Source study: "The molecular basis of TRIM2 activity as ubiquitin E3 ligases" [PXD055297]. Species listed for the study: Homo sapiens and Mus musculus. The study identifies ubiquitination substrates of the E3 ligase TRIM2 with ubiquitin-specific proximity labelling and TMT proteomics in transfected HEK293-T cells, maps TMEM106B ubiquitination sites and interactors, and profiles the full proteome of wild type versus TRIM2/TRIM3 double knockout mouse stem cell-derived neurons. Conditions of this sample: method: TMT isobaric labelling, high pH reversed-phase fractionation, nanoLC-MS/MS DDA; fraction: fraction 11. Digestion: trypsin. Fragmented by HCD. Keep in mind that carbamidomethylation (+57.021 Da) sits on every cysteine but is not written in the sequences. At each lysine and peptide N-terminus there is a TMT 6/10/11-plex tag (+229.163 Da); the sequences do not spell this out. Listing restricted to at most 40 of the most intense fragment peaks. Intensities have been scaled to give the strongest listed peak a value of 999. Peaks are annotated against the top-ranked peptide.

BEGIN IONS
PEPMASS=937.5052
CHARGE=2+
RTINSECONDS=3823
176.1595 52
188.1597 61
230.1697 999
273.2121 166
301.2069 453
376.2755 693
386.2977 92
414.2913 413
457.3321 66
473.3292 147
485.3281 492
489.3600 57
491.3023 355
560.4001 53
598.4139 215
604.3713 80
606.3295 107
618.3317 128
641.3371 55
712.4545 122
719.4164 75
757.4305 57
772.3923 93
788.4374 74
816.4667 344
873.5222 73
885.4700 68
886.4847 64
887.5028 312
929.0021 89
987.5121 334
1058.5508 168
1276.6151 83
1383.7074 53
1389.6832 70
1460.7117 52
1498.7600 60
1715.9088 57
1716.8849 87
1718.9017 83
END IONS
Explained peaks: 230.17 (tag ion) | 273.21 (a1) | 301.21 (b1) | 376.28 (y1) | 386.30 (a2) | 414.29 (b2) | 457.33 (a3) | 485.33 (b3) | 491.30 (y2) | 598.41 (b4) | 606.33 (y3) | 712.45 (b5) | 719.42 (y4) | 816.47 (y5) | 887.50 (y6) | 929.00 (parent-17^2+) | 987.51 (b7) | 1058.55 (b8) | 1383.71 (b11) | 1389.68 (y10) | 1460.71 (y11)
Interpretation: ALALNCDAPLDDK
ID confidence: 99%
Other contenders: none close
Calculated monoisotopic mass: 1873.0021 Da
Precursor mass error: -3.3 ppm
Explained intensity: 80%
Bonds covered: 11 of 12
Stretches of unproven order: C6-D7